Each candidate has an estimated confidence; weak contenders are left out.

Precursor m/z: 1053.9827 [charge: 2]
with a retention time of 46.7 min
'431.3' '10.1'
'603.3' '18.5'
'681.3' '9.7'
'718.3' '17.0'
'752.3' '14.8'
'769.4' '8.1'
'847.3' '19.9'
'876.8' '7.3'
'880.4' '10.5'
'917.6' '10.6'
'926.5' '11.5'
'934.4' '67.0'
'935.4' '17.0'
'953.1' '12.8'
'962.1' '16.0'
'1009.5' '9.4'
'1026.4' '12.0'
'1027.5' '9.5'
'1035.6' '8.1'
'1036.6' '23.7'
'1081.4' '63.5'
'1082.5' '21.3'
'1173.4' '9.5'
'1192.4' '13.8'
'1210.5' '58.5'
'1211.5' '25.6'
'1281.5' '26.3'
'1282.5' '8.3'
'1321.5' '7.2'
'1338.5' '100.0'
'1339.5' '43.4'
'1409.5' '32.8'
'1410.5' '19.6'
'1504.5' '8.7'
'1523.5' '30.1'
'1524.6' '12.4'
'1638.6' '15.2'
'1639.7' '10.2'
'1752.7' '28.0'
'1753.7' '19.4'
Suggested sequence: LAAVNDNAGAEFSEDGDGNLK (confidence 0.99)
PTMs: none; Calculated monoisotopic mass: 2105.9502 Da; Precursor error: +0.3 ppm; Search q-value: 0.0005; Observed mass: 2105.951 Da; Order not fixed by the main ion series: L1-A2, G16-D17, G18-K21
Peaks accounted for:
ion	m/z
y4	431.3
y6	603.3
b7-NH3	681.3
y7	718.3
b8-NH3	752.3
b8	769.4
y8	847.3
y17 2+	876.8
b10-NH3	880.4
y18-H2O 2+	917.6
y18 2+	926.5
y9	934.4
y9 iso1	935.4
y19 2+	962.1
b11	1026.4
b11 iso1	1027.5
y10	1081.4
y10 iso1	1082.5
b12	1173.4
y11-H2O	1192.4
y11	1210.5
y11 iso1	1211.5
y12	1281.5
y12 iso1	1282.5
y13-NH3	1321.5
y13	1338.5
y13 iso1	1339.5
y14	1409.5
y14 iso1	1410.5
b15	1504.5
y15	1523.5
y15 iso1	1524.6
y16	1638.6
y16 iso1	1639.7
y17	1752.7
y17 iso1	1753.7

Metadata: The digesting enzyme was trypsin. Instrument: LTQ Orbitrap Velos, CID. The fragment scans are low resolution (about ±0.5 m/z).